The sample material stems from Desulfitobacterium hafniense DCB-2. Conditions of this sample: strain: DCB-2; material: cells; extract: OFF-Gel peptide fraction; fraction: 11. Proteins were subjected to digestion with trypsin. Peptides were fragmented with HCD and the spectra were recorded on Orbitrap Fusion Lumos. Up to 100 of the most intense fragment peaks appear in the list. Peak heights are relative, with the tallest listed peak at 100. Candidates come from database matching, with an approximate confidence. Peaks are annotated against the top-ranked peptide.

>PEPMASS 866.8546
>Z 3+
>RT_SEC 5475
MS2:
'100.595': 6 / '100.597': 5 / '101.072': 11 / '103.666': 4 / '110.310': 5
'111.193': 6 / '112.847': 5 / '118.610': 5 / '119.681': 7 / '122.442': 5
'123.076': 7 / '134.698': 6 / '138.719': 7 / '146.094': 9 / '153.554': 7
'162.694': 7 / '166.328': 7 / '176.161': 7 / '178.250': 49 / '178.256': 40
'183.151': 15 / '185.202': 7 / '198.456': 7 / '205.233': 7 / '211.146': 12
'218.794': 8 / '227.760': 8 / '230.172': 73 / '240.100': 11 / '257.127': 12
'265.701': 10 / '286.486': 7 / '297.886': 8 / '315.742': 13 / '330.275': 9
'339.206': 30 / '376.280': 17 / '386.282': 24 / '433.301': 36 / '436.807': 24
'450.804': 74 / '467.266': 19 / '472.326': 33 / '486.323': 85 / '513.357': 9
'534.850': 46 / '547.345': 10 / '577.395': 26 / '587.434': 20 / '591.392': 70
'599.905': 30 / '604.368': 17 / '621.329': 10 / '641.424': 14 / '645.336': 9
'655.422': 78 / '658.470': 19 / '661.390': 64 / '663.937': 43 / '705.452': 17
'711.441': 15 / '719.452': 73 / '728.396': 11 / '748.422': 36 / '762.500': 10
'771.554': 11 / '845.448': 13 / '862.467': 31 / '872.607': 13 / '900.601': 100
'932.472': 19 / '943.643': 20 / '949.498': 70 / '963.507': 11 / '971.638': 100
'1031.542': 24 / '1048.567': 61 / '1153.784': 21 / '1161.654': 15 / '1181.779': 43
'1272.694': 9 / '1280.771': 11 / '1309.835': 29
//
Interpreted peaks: 376.280 is y1, 433.301 is y2, 547.345 is y3, 604.368 is y4, 661.390 is y5, 748.422 is y6, 862.467 is y7, 949.498 is y8, 1048.567 is y9, 1161.654 is y10, 587.434 is b1, 658.470 is b2, 771.554 is b3, 386.282 is b3++, 900.601 is b4, 450.804 is b4++, 971.638 is b5, 486.323 is b5++, 534.850 is b6++, 1181.779 is b7, 591.392 is b7++, 1309.835 is b8, 655.422 is b8++, 719.452 is b9++, 845.448 is y7-NH3, 932.472 is y8-NH3, 1031.542 is y9-NH3, 1272.694 is y11-NH3, 872.607 is a4, 943.643 is a5, 1153.784 is a7, 183.151 is internal PL-CO, 211.146 is internal PL, 257.127 is internal QQ, 339.206 is internal PLQ, 467.266 is internal PLQQ, 101.072 is Imm-Q, 230.172 is intact tag
Proposed sequence: [TMT6plex]-K[TMT6plex]ALEAPLQQIVSNSGGNGK[TMT6plex]
Estimated confidence: very strong, 99%
Calculated monoisotopic mass: 2597.5109 Da
Cleavages seen: 18 of 18
Species: Desulfitobacterium hafniense